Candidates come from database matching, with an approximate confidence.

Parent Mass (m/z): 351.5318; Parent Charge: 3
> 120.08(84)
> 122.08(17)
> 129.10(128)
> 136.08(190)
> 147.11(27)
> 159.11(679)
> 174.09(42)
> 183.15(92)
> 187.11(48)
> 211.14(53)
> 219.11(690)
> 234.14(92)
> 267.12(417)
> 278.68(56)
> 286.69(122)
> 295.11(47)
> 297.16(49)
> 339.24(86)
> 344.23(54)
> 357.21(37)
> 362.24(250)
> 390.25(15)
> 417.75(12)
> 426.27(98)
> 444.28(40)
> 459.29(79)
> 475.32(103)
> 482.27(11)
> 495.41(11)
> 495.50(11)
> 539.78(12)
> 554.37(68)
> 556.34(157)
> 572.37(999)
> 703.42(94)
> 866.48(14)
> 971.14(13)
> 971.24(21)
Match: SVYMPIKSK
Match probability: 99%
Theoretical neutral mass: 1051.5736 Da
Error: -0.0 ppm
Share of listed intensity explained: 73%
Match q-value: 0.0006
Protein: Dynein intermediate chain (SS50377_10278, V6LYL8)
Protein's organism: Spironucleus salmonicida
Order not shown by the fragments: S1-V2
Interpreted peaks:
129.10	y1-H2O
136.08	immonium Y
147.11	y1
159.11	a2
183.15	int(PI-CO)
187.11	b2
211.14	int(PI)
234.14	y2
267.12	int(YM-CO)
286.69	y5 2+
295.11	int(YM)
339.24	int(PIK)
344.23	y3-H2O
362.24	y3
426.27	int(PIKS)
475.32	y4
554.37	y5-H2O
572.37	y5
703.42	y6
866.48	y7

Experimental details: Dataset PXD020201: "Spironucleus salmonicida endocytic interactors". The sample was sourced from Spironucleus salmonicida. The sample: extract: native anti-HA co-immunoprecipitation eluate. Proteins were cut into peptides with trypsin. The instrument in this experiment was Orbitrap Fusion Lumos.